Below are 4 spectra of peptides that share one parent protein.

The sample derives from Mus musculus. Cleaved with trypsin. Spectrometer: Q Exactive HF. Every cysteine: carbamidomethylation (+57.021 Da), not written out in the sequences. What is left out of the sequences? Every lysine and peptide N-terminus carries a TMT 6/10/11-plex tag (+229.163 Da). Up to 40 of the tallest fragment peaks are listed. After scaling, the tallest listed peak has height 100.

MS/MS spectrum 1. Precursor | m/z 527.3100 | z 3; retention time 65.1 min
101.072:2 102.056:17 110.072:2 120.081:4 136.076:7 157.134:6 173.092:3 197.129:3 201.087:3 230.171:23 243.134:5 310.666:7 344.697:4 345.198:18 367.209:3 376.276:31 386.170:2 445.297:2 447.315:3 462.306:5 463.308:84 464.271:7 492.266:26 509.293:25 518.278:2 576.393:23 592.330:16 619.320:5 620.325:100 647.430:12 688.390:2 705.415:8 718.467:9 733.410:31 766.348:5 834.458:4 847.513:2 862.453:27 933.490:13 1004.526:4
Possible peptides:
- DFQIEAAISK - 0.99
What each peak is: 101.072 imm Q | 102.056 imm E | 120.081 imm F | 173.092 internal EA-28 | 201.087 internal EA | 230.171 tag ion | 243.134 internal IE | 345.198 b_1 | 376.276 y_1 | 445.297 y_2-18 | 463.308 y_2 | 464.271 a_2 | 492.266 b_2 | 576.393 y_3 | 592.330 a_3 | 620.325 b_3 | 647.430 y_4 | 705.415 a_4 | 718.467 y_5 | 733.410 b_4 | 834.458 a_5 | 847.513 y_6 | 862.453 b_5 | 933.490 b_6 | 1004.526 b_7

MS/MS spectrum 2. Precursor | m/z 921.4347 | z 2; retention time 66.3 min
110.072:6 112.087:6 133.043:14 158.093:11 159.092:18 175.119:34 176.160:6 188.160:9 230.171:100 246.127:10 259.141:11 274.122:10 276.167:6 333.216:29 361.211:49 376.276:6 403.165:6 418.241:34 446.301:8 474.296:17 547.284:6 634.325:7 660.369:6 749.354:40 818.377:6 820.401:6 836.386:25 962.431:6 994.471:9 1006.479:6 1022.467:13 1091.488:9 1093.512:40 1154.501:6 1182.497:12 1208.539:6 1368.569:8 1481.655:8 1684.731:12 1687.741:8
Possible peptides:
- MLCDSWCIEAATR - 0.99
What each peak is: 112.087 imm R-17 | 133.043 imm C(cam) | 158.093 y_1-17 | 159.092 imm W | 175.119 y_1 | 230.171 tag ion | 246.127 internal LC-28 | 259.141 y_2-17 | 274.122 internal LC | 276.167 y_2 | 333.216 a_1 | 361.211 b_1 | 403.165 internal CIE | 418.241 y_4 | 446.301 a_2 | 474.296 b_2 | 547.284 y_5 | 634.325 b_3 | 660.369 y_6 | 749.354 b_4 | 818.377 b_5-18 | 820.401 y_7 | 836.386 b_5 | 994.471 a_6 | 1006.479 y_8 | 1022.467 b_6 | 1093.512 y_9 | 1154.501 a_7 | 1182.497 b_7 | 1208.539 y_10 | 1368.569 y_11 | 1481.655 y_12

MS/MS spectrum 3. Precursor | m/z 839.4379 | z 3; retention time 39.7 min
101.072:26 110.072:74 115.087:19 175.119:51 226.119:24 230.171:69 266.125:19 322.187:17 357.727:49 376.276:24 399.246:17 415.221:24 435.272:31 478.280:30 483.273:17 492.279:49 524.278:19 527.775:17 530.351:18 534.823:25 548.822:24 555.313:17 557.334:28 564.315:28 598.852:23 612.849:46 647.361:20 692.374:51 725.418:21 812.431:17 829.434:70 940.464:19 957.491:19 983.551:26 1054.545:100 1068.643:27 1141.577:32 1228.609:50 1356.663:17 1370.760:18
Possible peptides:
- IRENM[Oxidation]ASLQSSPQHQELFR - 0.99
What each peak is: 101.072 imm Q | 110.072 imm H | 175.119 y_1 | 226.119 internal PQ | 230.171 tag ion | 266.125 internal QH | 322.187 y_2 | 415.221 y_6(2+) | 435.272 y_3 | 524.278 b_7(2+) | 527.775 y_8(2+) | 564.315 y_4 | 692.374 y_5 | 725.418 b_4-17 | 829.434 y_6 | 940.464 y_7-17 | 957.491 y_7 | 983.551 b_7-64 | 1054.545 y_8 | 1141.577 y_9 | 1228.609 y_10 | 1356.663 y_11

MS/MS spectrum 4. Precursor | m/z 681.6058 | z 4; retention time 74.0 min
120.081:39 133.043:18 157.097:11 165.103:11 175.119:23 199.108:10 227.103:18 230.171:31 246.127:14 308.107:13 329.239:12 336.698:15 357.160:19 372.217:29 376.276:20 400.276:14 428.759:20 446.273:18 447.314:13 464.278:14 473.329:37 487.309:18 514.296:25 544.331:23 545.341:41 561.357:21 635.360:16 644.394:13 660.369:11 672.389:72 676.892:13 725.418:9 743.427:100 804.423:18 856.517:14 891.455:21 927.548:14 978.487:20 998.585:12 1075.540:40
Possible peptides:
- VASGQALAAFCLTEPSSGSDVASIR - 0.99
What each peak is: 120.081 imm F | 133.043 imm C(cam) | 175.119 y_1 | 199.108 internal EP-28 | 227.103 internal EP | 230.171 tag ion | 308.107 internal FC | 329.239 b_1 | 400.276 b_2 | 446.273 y_4 | 487.309 b_3 | 544.331 b_4 | 545.341 y_5 | 644.394 a_5 | 660.369 y_6 | 672.389 b_5 | 725.418 b_6-18 | 743.427 b_6 | 804.423 y_8 | 856.517 b_7 | 891.455 y_9 | 927.548 b_8 | 978.487 y_10 | 998.585 b_9 | 1075.540 y_11

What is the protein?
Very long-chain specific acyl-CoA dehydrogenase, mitochondrial (Acadvl, P50544).

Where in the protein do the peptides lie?
VASGQALAAFCLTEPSSGSDVASIR (206-230), DFQIEAAISK (411-420), MLCDSWCIEAATR (602-614), IRENMASLQSSPQHQELFR (615-633).

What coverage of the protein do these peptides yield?
Of the 656 residues in the protein, the peptides cover 67, or 10%.